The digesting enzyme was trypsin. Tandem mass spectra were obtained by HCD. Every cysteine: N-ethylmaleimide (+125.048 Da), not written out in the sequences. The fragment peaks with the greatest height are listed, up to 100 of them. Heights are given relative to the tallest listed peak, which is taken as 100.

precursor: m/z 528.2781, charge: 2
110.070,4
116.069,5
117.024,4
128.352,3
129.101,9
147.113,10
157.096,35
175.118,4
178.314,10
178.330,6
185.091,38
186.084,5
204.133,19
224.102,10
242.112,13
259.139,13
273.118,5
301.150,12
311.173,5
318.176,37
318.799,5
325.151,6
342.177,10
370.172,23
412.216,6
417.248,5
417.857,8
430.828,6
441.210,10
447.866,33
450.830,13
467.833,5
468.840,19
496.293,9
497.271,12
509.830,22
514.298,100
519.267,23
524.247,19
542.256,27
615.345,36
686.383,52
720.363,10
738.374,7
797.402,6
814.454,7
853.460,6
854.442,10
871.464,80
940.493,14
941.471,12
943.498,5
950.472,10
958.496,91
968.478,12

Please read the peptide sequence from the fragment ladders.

The precursor ion (m/z 528.2781, charge 2+) has a neutral mass of 1054.542 Da.

y series (read from the C-terminus; start 19.018, water plus a proton):
y1 147.113: +128.095 = K
y2 204.133: +57.020 = G
y3 318.176: +114.043 = N
y4 417.248: +99.072 = V
y5 514.298: +97.050 = P
y6 615.345: +101.047 = T
y7 686.383: +71.038 = A
y9 871.464: +185.081 = a gap (could be A + N, or G + Q, in either order)
y10 958.496: +87.032 = S
From the final y ion to the full peptide (MH+): 97.05 = P

Beginning at a proton (1.007), read the b ions from the N-terminus:
b2 185.091: +184.084 = a gap (could be P + S, in either order)
b3 242.112: +57.021 = G
b4 370.172: +128.060 = Q
b5 441.210: +71.038 = A
b6 542.256: +101.046 = T
b8 738.374: +196.118 = a gap (could be P + V, in either order)
Delta (MH+ - H2O - last b): 299.16 = a gap (could be L/I + W, in either order)

The matched peptide is PSGQATPVNGK, calculated mass 1054.541 Da.

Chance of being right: 0.99
Annotation: 514.298: y5; 958.496: y10; 871.464: y9; 686.383: y7; 185.091: b2; 318.176: y3; 615.345: y6; 157.096: a2; 542.256: b6; 519.267: precursor-H2O++; 370.172: b4; 204.133: y2; 524.247: b6-H2O; 940.493: y10-H2O; 242.112: b3; 301.150: y3-NH3; 941.471: y10-NH3; 497.271: y5-NH3; 854.442: y9-NH3; 342.177: a4; 224.102: b3-H2O; 720.363: b8-H2O; 441.210: b5; 147.113: y1; 129.101: y1-H2O; 738.374: b8; 853.460: y9-H2O; 412.216: TPVN internal; 417.248: y4; 311.173: PVN internal; 273.118: SGQ internal